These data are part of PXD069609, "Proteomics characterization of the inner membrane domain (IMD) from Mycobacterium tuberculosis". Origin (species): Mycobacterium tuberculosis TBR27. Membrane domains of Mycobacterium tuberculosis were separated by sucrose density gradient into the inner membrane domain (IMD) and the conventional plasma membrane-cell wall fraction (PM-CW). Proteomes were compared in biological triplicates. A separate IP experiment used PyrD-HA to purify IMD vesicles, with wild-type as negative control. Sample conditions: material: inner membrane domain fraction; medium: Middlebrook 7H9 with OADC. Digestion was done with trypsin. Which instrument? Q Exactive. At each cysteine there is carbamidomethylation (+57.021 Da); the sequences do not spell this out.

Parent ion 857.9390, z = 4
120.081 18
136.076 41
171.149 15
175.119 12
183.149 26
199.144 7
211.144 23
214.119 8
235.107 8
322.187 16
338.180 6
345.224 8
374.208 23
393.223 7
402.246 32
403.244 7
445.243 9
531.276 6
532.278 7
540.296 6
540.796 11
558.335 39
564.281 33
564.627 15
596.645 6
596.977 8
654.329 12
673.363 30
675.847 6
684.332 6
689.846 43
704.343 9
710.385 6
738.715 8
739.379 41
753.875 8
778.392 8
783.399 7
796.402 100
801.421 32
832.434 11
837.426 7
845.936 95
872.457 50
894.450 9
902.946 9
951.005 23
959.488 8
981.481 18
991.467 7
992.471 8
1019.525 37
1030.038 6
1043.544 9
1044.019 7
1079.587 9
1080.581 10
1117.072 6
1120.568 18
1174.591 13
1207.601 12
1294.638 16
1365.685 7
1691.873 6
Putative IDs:
1. AIHAGYRPDPATGAVNVPIYASSTFAQDGVGGLR - firm, 99%
Theoretical neutral mass: 3427.7273 Da
Explained intensity: 75%
Bond coverage: 22 of 33
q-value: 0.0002
From protein: Cystathionine gamma-synthase (metB, P9WGB7)
Stretches of unproven order: A1-H3, G5-D9, P10-G13, G29-V30, G32-L33
Labelled peaks:
120.081 18 immonium F
136.076 41 immonium Y
171.149 15 unassigned
175.119 12 y1
183.149 26 internal PI-CO
199.144 7 unassigned
211.144 23 internal PI
214.119 8 internal VN
235.107 8 internal YA
322.187 16 b3
338.180 6 unassigned
345.224 8 y3
374.208 23 internal PIY
393.223 7 b4
402.246 32 y4
403.244 7 y4 M+1
445.243 9 internal PIYA
531.276 6 unassigned
532.278 7 internal PIYAS
540.296 6 unassigned
540.796 11 unassigned
558.335 39 y6
564.281 33 unassigned
564.627 15 unassigned
596.645 6 b18+++
596.977 8 b18+++ M+1
654.329 12 b13++
673.363 30 y7
675.847 6 unassigned
684.332 6 unassigned
689.846 43 b14++
704.343 9 unassigned
710.385 6 unassigned
738.715 8 unassigned
739.379 41 b15++
753.875 8 unassigned
778.392 8 unassigned
783.399 7 unassigned
796.402 100 b16++
801.421 32 y8
832.434 11 unassigned
837.426 7 b17-NH3++
845.936 95 b17++
872.457 50 y9
894.450 9 unassigned
902.946 9 unassigned
951.005 23 b19++
959.488 8 unassigned
981.481 18 b9
991.467 7 unassigned
992.471 8 unassigned
1019.525 37 y10
1030.038 6 unassigned
1043.544 9 unassigned
1044.019 7 unassigned
1079.587 9 unassigned
1080.581 10 unassigned
1117.072 6 unassigned
1120.568 18 y11
1174.591 13 unassigned
1207.601 12 y12
1294.638 16 y13
1365.685 7 y14
1691.873 6 unassigned